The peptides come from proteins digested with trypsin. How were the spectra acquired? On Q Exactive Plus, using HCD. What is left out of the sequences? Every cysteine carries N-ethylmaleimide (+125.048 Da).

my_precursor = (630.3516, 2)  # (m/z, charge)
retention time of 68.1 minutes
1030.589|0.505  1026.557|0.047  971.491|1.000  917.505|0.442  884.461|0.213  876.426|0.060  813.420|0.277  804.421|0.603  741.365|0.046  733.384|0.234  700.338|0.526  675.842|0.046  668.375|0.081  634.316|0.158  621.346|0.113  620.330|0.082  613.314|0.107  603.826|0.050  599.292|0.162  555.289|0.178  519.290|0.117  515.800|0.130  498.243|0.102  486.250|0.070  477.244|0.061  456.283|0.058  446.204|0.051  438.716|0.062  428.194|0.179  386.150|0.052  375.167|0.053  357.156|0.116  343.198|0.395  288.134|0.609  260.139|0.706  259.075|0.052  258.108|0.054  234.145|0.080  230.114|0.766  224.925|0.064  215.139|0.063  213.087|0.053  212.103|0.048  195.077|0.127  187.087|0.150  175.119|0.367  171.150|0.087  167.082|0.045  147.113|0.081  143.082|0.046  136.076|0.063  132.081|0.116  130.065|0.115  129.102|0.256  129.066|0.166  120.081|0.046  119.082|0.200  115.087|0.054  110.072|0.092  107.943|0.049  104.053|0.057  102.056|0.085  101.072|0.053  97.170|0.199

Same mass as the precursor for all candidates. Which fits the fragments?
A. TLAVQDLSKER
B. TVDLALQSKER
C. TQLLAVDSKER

Best fit: C
Compare the matched b and y ions: 3 for A, 2 for B and 11 for C.

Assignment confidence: secure, 99%
Peak identities: immonium Q (101.072) | immonium E (102.056) | y1 (175.119) | b2-H2O (212.103) | b2-NH3 (213.087) | b2 (230.114) | b3 (343.198) | b4 (456.283) | y9++ (515.800) | y4 (519.290) | precursor-H2O++ (621.346) | y5 (634.316) | y6 (733.384) | y7 (804.421) | y8 (917.505) | y9 (1030.589)
Looks chimeric with: TWSAITTGHER (2+), giving b2 (288.134) | b3 (375.167) | b4 (446.204) | y4 (498.243) | y5 (599.292) | y6 (700.338) | y7 (813.420) | y8 (884.461) | y9 (971.491)